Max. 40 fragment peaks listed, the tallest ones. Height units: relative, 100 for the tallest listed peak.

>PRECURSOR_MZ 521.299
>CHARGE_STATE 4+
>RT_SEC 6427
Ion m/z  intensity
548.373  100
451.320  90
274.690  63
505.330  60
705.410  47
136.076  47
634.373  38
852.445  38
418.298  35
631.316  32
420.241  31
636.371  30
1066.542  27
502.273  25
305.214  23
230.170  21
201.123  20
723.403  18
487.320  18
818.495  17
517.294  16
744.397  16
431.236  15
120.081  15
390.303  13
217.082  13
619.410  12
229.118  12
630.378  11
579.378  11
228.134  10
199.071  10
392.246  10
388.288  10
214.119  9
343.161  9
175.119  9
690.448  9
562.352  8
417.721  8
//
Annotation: internal SE-H2O at 199.071, internal EV-CO at 201.123, internal NV at 214.119, internal SE at 217.082, internal LN at 228.134, internal EV at 229.118, y2++ at 274.690, whole tag at 305.214, internal DLN at 343.161, a1+ at 390.303, b1+ at 418.298, y1+ at 451.320, b2-H2O+ at 487.320, b2+ at 505.330, y2+ at 548.373, y3+ at 619.410, b3+ at 636.371, y4+ at 690.448, b4+ at 723.403, b5+ at 852.445, b7+ at 1066.542
Candidates:
* (tmtpro)-ISMSEVDLNVAAPK(tmtpro) (99%)
Modifications: a TMTpro tag on the N-terminus and a TMTpro tag on K14
Chemical formula: C79[13C]14H158N18[15N]4O28S
Calculated monoisotopic mass: 2081.1688 Da
Explained intensity: 61%
Backbone bonds with an ion: 10 of 13
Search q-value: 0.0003
From protein: Neuroblast differentiation-associated protein AHNAK (AHNAK, Q09666)
Residues: 569-582
Organism: Homo sapiens
Order not shown by the fragments: V6-D7, L8-V10
Probable second peptide in the scan: (tmtpro)-SIEALLEAGQAR (3+, m/z 521.30): y1+ at 175.119, y4+ at 431.236, y5+ at 502.273, y6+ at 631.316, b3+ at 634.373, b4+ at 705.410, y7+ at 744.397, b5+ at 818.495

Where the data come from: Organism of origin: Homo sapiens. Enzyme used for proteolysis: trypsin. For these measurements the instrument was Orbitrap Exploris 480 and fragmentation was done by HCD.